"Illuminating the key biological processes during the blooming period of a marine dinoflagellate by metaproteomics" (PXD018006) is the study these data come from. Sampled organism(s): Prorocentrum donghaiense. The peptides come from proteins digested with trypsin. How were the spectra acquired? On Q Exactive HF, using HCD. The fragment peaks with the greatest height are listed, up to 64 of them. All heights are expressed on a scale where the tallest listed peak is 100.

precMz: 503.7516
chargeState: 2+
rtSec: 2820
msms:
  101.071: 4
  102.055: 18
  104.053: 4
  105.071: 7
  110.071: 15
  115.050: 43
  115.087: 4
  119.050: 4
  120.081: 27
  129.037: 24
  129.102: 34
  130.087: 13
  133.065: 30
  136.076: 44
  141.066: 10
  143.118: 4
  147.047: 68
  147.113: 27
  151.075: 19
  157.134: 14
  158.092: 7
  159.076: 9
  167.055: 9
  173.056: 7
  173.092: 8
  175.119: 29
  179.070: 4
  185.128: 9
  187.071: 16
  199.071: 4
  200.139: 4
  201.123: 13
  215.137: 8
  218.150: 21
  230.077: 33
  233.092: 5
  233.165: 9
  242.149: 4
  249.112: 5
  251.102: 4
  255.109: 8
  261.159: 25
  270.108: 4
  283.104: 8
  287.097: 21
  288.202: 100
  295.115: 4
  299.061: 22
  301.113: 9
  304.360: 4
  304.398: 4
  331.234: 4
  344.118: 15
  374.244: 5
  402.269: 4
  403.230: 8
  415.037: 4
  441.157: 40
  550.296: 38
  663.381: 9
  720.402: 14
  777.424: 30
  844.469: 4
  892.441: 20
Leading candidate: (+43.01)-ADGGIFDLR (probable, 90%)
Bonds covered: 8 of 8
Identified fragments:
b1: 115.050
imm(F): 120.081
y1-NH3: 158.092
y1: 175.119
b2: 230.077
b3: 287.097
y2: 288.202
b4: 344.118
y3: 403.230
y4: 550.296
y5: 663.381
y6: 720.402
y7: 777.424